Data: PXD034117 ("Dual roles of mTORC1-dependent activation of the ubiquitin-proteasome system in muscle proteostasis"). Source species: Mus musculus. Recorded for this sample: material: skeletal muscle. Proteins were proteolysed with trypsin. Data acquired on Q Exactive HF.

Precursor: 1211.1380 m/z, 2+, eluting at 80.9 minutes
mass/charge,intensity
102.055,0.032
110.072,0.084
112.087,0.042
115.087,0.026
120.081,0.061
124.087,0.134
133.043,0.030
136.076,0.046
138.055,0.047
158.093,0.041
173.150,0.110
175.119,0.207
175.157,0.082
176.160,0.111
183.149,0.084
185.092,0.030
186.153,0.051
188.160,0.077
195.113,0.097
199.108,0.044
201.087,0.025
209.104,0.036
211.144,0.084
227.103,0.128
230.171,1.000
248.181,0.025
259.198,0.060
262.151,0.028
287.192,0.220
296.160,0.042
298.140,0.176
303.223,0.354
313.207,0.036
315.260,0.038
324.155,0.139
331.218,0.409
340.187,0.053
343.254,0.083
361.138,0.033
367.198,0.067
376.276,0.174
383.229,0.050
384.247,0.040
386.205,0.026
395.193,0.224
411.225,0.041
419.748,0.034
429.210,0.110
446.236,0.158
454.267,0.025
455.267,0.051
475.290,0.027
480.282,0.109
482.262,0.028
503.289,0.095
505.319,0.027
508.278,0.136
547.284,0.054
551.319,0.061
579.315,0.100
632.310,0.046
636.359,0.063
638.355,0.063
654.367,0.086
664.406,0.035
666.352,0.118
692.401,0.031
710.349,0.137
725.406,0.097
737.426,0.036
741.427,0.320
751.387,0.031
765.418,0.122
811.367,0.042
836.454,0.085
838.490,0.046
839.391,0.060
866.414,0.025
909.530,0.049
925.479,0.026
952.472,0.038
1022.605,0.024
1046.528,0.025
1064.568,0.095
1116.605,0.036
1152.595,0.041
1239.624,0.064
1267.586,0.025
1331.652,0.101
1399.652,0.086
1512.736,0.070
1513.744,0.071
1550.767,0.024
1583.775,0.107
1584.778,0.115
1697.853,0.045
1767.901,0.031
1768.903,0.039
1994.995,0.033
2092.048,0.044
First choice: [+229.1629]-TPPEAIALC[+57.0215]SSLLEYTPSSR, confident, 99%
Modifications: a TMT 6/10/11-plex tag on the N-terminus and carbamidomethylation on C9
Matched intensity: 53%
Bonds covered: 15 of 19
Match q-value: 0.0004
From protein: Glycogen synthase kinase-3 alpha (Gsk3a, Q2NL51)
Location: 373-392
Organism: Mus musculus
Explained peaks:
175.119	y1
262.151	y2
446.236	y4
547.284	y5
710.349	y6
839.391	y7
952.472	y8
1152.595	y10
1239.624	y11
1399.652	y12
1512.736	y13
1583.775	y14
1767.901	y16
331.218	b1
654.367	b4
725.406	b5
838.490	b6
909.530	b7
1022.605	b8
158.093	y1-NH3
429.210	y4-NH3
636.359	b4-H2O
303.223	a1
298.140	internal PEA
324.155	internal PPE
395.193	internal PPEA
411.225	internal PEAI
482.262	internal PEAIA
508.278	internal PPEAI
579.315	internal PPEAIA
102.055	imm(E)
112.087	imm(R-NH3)
133.043	imm(C(cam))
136.076	imm(Y)
230.171	tag ion
1513.744	y13 M+1
1584.778	y14 M+1
1768.903	y16 M+1